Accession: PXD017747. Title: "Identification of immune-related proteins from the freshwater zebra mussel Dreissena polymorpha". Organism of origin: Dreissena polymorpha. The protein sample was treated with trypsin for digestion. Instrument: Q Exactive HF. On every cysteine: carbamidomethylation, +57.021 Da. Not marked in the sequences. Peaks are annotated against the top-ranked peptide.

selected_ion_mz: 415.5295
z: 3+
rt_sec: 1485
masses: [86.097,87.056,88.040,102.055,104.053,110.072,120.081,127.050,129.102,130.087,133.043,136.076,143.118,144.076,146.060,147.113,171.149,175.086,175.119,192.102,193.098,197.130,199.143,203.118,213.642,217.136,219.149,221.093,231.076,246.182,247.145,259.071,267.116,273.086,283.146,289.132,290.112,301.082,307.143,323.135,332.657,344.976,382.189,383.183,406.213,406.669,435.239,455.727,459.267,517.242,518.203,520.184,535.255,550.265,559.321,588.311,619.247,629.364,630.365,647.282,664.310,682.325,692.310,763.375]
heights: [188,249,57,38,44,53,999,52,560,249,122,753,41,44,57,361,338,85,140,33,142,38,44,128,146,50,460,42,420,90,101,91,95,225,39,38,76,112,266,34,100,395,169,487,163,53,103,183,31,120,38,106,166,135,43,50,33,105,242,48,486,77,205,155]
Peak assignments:
y1	147.113
y2	307.143
y3	435.239
y4	550.265
y5	664.310
y5++	332.657
y6	763.375
y6++	382.189
y7++	455.727
y1-H2O	129.102
y1-NH3	130.087
y2-H2O	289.132
y2-NH3	290.112
y5-NH3	647.282
a1	87.056
a2	144.076
int. GY-CO	193.098
int. FV-CO	219.149
int. GY	221.093
int. FV	247.145
int. NDKC	518.203
immonium D	88.040
immonium F	120.081
immonium C(cam)	133.043
immonium Y	136.076
Best candidate: NGYFVNDKCK
Estimated confidence: 99%
Molecular formula: C54H81N15O17S; Precursor error: +0.9 ppm; Bond coverage: 7 of 9; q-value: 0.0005; From protein: Sushi, von Willebrand factor type A, EGF and pentraxin domain-containing protein 1 (DPMN_082738, A0A9D3Y9T2); Species: Dreissena polymorpha; Measured neutral mass: 1243.567 Da; Order not shown by the fragments: N1-Y3